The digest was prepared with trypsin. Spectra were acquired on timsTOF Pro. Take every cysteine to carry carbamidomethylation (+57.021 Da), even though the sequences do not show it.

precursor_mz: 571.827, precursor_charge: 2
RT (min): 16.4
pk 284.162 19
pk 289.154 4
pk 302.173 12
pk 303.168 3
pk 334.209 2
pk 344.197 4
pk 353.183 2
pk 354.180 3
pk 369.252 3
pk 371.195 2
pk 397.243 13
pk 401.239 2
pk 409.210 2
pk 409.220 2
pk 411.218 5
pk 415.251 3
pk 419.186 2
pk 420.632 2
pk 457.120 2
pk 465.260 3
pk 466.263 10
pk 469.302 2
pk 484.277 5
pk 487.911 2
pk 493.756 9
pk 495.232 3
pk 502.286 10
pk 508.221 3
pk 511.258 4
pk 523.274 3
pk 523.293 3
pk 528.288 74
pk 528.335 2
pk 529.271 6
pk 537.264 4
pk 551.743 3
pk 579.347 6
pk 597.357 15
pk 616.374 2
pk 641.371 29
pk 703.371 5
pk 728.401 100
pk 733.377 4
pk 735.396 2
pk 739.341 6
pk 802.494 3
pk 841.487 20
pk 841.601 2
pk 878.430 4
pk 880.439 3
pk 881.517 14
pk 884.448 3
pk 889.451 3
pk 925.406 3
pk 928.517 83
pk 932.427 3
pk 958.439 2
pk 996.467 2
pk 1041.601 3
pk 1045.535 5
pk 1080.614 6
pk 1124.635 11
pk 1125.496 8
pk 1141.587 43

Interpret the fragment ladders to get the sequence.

Since the precursor at m/z 571.827 has charge 2+, its neutral mass is 1141.639 Da.

y series | from C-terminus | start H2O + H+ (19.018):
y? 528.288: +509.270 = a gap (residues unknown)
y? 641.371: +113.083 = L/I
y? 728.401: +87.030 = S
y? 841.487: +113.086 = L/I
y? 928.517: +87.030 = S
y? 1041.601: +113.084 = L/I
From the last y ion to the intact peptide (MH+): 101.05 = T

b series (read from the N-terminus; start 1.007, a proton):
b? 302.173: +301.166 = a gap (residues unknown)
b? 415.251: +113.078 = L/I
b? 502.286: +87.035 = S

What the steps support is TLSLSL[509.270]; they leave the rest open. L stands for leucine or isoleucine, which have the same mass.

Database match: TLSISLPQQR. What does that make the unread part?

509.270 Da is PQQR, whose residues add up to 509.271.
Calculated mass 1141.646 Da; observed 1141.639 Da.

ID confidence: 99%
Peaks accounted for: 728.40: y6+, 928.52: y8+, 528.29: y4+, 641.37: y5+, 841.49: y7+, 284.16: b3-H2O+, 597.36: b6-H2O+, 397.24: b4-H2O+, 302.17: b3+, 502.29: b5+, 484.28: b5-H2O+, 511.26: y4-NH3+, 415.25: b4+, 1041.60: y9+, 401.24: internal-LSIS